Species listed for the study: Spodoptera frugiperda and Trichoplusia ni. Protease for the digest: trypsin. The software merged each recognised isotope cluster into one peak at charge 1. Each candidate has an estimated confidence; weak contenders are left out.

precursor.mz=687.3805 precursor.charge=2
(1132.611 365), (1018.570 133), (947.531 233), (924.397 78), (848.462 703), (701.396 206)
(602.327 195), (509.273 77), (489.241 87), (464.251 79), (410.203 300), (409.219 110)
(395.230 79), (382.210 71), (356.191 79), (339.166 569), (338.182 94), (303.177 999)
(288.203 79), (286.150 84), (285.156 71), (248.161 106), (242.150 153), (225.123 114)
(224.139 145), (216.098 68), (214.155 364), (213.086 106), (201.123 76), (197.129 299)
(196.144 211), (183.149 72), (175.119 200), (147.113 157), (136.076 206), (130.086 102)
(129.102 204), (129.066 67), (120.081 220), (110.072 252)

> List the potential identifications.
QLNAVFVLADQR (99%)

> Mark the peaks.
175.12 (y1+); 303.18 (y2+); 489.24 (y4+); 602.33 (y5+); 701.40 (y6+); 848.46 (y7+); 947.53 (y8+); 1018.57 (y9+); 1132.61 (y10+); 242.15 (b2+); 356.19 (b3+); 286.15 (y2-NH3+); 224.14 (b2-H2O+); 225.12 (b2-NH3+); 338.18 (b3-H2O+); 339.17 (b3-NH3+); 409.22 (b4-H2O+); 410.20 (b4-NH3+); 509.27 (b5-NH3+); 214.16 (a2+); 285.16 (internal-NAV); 120.08 (imm(F))

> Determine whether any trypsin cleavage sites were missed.
None present.